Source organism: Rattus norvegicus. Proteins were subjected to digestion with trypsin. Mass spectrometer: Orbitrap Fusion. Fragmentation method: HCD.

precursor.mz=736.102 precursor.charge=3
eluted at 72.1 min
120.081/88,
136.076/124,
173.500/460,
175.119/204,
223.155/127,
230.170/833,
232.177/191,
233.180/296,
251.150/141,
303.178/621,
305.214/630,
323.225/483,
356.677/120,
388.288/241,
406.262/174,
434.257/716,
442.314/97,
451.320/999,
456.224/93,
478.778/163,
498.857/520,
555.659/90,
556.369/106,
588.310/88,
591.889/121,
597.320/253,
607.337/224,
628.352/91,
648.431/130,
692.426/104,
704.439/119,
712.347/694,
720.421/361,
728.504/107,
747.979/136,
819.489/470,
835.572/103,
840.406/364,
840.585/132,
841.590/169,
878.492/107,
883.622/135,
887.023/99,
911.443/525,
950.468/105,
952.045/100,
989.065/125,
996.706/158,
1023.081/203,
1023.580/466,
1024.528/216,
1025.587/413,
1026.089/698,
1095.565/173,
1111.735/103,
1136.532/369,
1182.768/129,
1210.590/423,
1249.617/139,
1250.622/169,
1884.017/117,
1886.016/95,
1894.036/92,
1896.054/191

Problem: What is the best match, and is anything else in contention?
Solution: (+304.21)-EYDQALADLK(+304.21)K(+304.21) (confident)

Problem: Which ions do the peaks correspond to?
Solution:
451.320 → y1
434.257 → b1
712.347 → b3
305.214 → tag ion
911.443 → b5
498.857 → y3(2+)
1210.590 → b8
840.406 → b4
597.320 → b2
1024.528 → b6
406.262 → a1
1095.565 → b7
996.706 → y3
747.979 → y8(2+)
883.622 → y2
648.431 → y6(2+)
1182.768 → y5
136.076 → imm(Y)
591.889 → y5(2+)
878.492 → b10(2+)
556.369 → y4(2+)
1111.735 → y4
887.023 → y10(2+)
442.314 → y2(2+)

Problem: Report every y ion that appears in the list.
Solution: y1, y2, y3, y4, y5, y6, y8 and y10.

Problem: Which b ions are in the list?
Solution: b1, b2, b3, b4, b5, b6, b7, b8 and b10.